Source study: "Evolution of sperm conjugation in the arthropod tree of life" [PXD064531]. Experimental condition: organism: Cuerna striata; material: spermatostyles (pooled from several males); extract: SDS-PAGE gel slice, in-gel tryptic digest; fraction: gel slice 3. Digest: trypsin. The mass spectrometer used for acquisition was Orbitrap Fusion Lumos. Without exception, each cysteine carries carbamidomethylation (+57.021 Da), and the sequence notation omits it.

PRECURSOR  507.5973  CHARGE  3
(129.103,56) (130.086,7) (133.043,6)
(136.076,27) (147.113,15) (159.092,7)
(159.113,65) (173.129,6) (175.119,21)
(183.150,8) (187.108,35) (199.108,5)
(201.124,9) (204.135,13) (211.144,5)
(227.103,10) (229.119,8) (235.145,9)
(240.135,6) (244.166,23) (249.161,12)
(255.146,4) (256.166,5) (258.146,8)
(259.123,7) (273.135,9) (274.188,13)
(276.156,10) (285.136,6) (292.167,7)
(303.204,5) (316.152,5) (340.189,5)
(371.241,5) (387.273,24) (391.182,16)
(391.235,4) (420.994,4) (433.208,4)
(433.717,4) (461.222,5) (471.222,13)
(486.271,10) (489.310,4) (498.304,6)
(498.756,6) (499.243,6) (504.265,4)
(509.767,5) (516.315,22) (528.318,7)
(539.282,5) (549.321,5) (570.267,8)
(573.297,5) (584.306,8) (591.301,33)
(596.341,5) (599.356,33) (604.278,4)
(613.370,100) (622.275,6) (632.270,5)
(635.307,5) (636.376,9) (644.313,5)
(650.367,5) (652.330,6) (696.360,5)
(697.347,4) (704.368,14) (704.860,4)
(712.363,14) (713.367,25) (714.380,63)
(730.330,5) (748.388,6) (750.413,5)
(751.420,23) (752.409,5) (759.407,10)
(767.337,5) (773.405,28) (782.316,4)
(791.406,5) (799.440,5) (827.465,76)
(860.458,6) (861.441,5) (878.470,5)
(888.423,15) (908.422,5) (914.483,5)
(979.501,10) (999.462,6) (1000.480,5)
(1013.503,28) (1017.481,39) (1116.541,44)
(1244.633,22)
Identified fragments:
  175.119 y1
  274.188 y2
  387.273 y3
  516.315 y4
  613.370 y5
  773.405 y6
  888.423 y7
  1017.481 y8
  1116.541 y9
  1244.633 y10
  748.388 b6
  908.422 b7
  498.304 y4-H2O
  596.341 y5-NH3
  999.462 y8-H2O
  249.161 a2
  340.189 PEL internal
  391.235 YKV internal
  133.043 Imm-C(cam)
  136.076 Imm-Y
Ranked matches:
1. IYKVEDCPELVR (firm, 99%)
Mods: only the fixed ones
Elemental formula: C67H109N17O21S
Monoisotopic mass: 1519.7705 Da
Error: -0.3 ppm
Backbone bonds with an ion: 10 of 11
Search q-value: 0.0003
Protein match: NADH dehydrogenase [ubiquinone] 1 beta subcomplex subunit 3 (g.4466, A0A1B6GHE9)
Position in protein: 18-29
Probable co-eluting peptide: SVLDAGNLPK, charge 2, m/z 507.28; its peaks: y1 147.113, b2 187.108, y2 244.166, y5 528.318, y6 599.356, y7 714.380, y8 827.465